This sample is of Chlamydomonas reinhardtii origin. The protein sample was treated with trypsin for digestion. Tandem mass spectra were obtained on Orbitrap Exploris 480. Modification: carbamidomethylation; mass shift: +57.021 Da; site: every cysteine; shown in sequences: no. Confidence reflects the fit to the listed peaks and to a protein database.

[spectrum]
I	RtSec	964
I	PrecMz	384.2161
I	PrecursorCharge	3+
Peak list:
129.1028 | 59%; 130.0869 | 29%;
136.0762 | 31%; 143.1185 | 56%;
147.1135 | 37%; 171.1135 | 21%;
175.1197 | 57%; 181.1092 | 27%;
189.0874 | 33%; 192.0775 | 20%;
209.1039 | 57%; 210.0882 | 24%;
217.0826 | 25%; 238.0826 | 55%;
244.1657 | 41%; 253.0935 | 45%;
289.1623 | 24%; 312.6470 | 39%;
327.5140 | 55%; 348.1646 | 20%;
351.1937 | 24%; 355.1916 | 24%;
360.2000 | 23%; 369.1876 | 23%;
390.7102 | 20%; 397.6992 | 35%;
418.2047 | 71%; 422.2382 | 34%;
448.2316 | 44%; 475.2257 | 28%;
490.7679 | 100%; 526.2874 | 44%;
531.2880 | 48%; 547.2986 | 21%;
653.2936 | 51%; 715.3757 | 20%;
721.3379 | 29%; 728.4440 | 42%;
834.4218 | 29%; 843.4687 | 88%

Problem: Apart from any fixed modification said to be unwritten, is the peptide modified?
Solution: No.

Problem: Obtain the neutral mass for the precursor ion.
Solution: With 1.00728 as the proton mass, (m/z − 1.00728) × 3 = 1149.626 Da.

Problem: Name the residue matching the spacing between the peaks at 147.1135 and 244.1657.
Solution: Delta = 97.0522; match: proline (P) (residue mass 97.0528).

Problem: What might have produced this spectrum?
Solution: VAHDTNRLPK
Confidence: 0.99

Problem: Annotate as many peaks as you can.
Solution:
m/z 129.1028: y1-H2O
m/z 130.0869: y1-NH3
m/z 143.1185: a2
m/z 147.1135: y1
m/z 171.1135: b2
m/z 244.1657: y2
m/z 327.5140: y8+++
m/z 351.1937: y9+++
m/z 397.6992: b7++
m/z 422.2382: y7++
m/z 490.7679: y8++
m/z 526.2874: y9++
m/z 728.4440: y6
m/z 843.4687: y7